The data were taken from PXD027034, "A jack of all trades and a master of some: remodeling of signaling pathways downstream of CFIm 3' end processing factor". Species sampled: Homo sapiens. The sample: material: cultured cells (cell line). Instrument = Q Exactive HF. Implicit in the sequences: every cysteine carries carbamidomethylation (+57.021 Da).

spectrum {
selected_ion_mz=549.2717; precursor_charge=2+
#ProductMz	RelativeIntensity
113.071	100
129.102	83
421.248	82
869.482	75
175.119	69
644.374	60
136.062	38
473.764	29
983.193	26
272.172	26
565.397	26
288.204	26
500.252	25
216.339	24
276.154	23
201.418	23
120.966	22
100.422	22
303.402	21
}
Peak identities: no ion series assigned
Suggested sequence: no peptide assigned
Observed mass: 1096.529 Da